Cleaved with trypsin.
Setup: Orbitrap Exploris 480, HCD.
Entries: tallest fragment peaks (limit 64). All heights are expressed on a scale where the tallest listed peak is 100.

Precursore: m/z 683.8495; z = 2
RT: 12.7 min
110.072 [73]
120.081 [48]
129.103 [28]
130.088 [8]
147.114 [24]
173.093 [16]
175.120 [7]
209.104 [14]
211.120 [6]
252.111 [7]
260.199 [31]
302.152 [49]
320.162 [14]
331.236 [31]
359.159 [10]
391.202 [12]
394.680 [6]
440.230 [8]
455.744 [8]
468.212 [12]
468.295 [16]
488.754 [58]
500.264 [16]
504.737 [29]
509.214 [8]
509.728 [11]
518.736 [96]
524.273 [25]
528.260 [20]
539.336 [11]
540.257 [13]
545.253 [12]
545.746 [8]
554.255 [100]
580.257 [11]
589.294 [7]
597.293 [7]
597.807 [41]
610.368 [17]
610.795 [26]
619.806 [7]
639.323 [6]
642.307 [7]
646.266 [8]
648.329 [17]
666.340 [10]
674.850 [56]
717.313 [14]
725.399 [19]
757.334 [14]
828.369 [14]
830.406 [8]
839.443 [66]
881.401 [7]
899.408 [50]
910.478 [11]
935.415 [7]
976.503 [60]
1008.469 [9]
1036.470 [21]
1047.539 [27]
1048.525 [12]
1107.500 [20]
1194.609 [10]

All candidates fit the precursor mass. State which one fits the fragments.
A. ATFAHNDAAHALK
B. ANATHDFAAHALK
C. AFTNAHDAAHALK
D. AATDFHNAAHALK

Pick A, ATFAHNDAAHALK.

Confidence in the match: 0.99
Labelled peaks:
110.072 → imm(H)
120.081 → imm(F)
129.103 → y1-H2O
130.088 → y1-NH3
147.114 → y1
173.093 → b2
209.104 → int AH
252.111 → int HN
260.199 → y2
302.152 → b3-H2O
320.162 → b3
331.236 → y3
391.202 → b4
468.295 → y4
488.754 → y9²⁺
500.264 → a5
509.728 → b10-H2O²⁺
518.736 → b10²⁺
524.273 → y10²⁺
528.260 → b5
539.336 → y5
545.253 → b11-H2O²⁺
545.746 → b11-NH3²⁺
554.255 → b11²⁺
589.294 → y11-NH3²⁺
597.807 → y11²⁺
610.368 → y6
610.795 → b12²⁺
639.323 → y12-H2O²⁺
642.307 → b6
648.329 → y12²⁺
674.850 → precursor-H2O²⁺
725.399 → y7
757.334 → b7
828.369 → b8
839.443 → y8
881.401 → b9-H2O
899.408 → b9
976.503 → y9
1008.469 → a10
1036.470 → b10
1047.539 → y10
1107.500 → b11
1194.609 → y11